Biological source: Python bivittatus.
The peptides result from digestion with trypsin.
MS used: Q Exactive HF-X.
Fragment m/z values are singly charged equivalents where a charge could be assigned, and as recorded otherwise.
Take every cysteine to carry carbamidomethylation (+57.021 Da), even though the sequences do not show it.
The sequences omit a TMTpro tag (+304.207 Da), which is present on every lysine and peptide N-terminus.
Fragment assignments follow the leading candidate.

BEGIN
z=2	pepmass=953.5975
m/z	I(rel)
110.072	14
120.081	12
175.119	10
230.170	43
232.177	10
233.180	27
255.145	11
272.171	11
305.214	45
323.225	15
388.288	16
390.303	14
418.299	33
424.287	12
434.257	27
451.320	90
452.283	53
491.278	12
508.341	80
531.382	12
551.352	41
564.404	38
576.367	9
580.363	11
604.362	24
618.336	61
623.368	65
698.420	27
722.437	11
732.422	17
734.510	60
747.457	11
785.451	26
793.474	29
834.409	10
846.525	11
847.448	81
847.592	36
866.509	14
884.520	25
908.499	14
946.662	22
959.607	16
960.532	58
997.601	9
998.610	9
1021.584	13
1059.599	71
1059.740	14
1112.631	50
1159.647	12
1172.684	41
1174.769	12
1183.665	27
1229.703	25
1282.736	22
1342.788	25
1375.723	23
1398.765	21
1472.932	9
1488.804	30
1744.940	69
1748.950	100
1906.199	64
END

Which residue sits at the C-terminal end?
That is lysine (K).

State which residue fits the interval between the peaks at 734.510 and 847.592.
The observed gap, 113.082, agrees with the residue mass of leucine or isoleucine (L/I), 113.084.

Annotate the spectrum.
451.320: y1 | 564.404: y2 | 734.510: y4 | 847.592: y5 | 946.662: y6 | 1059.740: y7 | 1174.769: y8 | 1472.932: y11 | 434.257: b1 | 491.278: b2 | 604.362: b3 | 732.422: b4 | 847.448: b5 | 960.532: b6 | 1059.599: b7 | 1172.684: b8 | 1229.703: b9 | 1342.788: b10 | 576.367: a3 | 305.214: tag ion

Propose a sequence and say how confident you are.
1) EGLQDIVIGIIK (confidence 99%)

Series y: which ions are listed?
y1, y2, y4, y5, y6, y7, y8 and y11.

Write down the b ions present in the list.
b1, b2, b3, b4, b5, b6, b7, b8, b9 and b10.

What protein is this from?
Guanylate cyclase soluble subunit beta-1 (GUCY1B1, A0A9F2WFP6), residues 140 to 151.